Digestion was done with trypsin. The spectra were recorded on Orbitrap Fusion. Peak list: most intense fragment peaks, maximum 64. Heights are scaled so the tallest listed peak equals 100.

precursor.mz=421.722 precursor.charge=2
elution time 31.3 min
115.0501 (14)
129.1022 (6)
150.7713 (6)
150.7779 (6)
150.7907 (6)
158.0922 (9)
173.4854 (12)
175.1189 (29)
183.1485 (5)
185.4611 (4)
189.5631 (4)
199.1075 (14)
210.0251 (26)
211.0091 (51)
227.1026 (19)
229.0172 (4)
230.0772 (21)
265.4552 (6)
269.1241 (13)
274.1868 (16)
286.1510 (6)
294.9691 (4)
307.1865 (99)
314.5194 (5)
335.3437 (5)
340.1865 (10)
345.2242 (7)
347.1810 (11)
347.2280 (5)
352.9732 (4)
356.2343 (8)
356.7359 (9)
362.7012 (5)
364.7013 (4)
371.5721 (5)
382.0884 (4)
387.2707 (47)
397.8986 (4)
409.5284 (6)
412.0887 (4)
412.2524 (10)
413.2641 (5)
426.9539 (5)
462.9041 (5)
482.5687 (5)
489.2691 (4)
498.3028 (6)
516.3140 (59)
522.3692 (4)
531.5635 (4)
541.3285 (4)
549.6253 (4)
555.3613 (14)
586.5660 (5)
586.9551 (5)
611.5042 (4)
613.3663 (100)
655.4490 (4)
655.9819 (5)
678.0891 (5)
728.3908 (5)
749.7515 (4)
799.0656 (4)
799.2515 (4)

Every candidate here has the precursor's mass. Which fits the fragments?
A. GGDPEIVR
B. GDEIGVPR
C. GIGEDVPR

Answer A: GGDPEIVR. Count of matched b and y ions: 10 for A, 1 for B and 1 for C.

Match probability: 0.99
Fragment annotation: b2 115.0501 | y1-NH3 158.0922 | y1 175.1189 | internal-PE-CO 199.1075 | internal-PE 227.1026 | b3 230.0772 | y2 274.1868 | y5++ 307.1865 | internal-PEI 340.1865 | y6++ 364.7013 | y3 387.2707 | y4-H2O 498.3028 | y4 516.3140 | y5 613.3663 | y6 728.3908